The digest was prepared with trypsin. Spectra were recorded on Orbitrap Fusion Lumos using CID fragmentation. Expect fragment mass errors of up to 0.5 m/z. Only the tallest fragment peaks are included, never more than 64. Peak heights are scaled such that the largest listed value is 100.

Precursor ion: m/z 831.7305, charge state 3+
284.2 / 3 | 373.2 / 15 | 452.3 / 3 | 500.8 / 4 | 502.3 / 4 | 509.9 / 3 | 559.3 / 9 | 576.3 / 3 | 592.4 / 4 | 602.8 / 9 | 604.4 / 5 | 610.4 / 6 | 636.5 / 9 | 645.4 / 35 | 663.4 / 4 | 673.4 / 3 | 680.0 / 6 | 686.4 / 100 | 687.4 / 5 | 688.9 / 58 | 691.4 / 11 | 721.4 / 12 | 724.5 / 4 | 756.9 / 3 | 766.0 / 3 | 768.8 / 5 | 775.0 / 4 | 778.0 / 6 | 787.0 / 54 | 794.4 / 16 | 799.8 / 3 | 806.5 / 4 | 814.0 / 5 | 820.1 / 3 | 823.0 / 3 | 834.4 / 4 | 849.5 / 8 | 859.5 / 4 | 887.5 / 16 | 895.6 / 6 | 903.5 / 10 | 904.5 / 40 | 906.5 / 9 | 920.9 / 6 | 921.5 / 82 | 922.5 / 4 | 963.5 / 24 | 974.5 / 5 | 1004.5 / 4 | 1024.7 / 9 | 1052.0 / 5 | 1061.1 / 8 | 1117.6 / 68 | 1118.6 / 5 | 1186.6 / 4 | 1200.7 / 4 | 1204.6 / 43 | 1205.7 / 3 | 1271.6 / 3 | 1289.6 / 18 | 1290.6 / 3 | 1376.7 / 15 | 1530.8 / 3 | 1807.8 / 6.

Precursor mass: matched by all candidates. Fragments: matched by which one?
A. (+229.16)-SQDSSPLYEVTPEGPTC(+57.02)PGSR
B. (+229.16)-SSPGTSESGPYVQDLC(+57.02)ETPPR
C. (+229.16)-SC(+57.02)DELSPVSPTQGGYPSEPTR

Which one? C, (+229.16)-SC(+57.02)DELSPVSPTQGGYPSEPTR.

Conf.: high
Explained peaks: 373.2: y(3), 502.3: y(4), 686.4: y(6), 849.5: y(7), 906.5: y(8), 963.5: y(9), 1289.6: y(12), 645.4: y(12)++, 1376.7: y(13), 688.9: y(13)++, 787.0: y(15)++, 592.4: b(3), 721.4: b(4), 834.4: b(5), 921.5: b(6), 1117.6: b(8), 559.3: b(8)++, 1204.6: b(9), 602.8: b(9)++, 1530.8: b(12), 766.0: b(12)++, 794.4: b(13)++, 823.0: b(14)++, 1807.8: b(15), 904.5: b(15)++, 1061.1: b(18)++, 1271.6: y(12)-H2O, 636.5: y(12)-H2O++, 680.0: y(13)-H2O++, 778.0: y(15)-H2O++, 903.5: b(6)-H2O, 1186.6: b(9)-H2O, 756.9: b(12)-H2O++, 814.0: b(14)-H2O++, 895.6: b(15)-H2O++, 1052.0: b(18)-H2O++, 806.5: a(5), 687.4: y(6) M+1, 922.5: b(6) M+1, 1118.6: b(8) M+1, 1205.7: b(9) M+1, 1290.6: y(12) M+1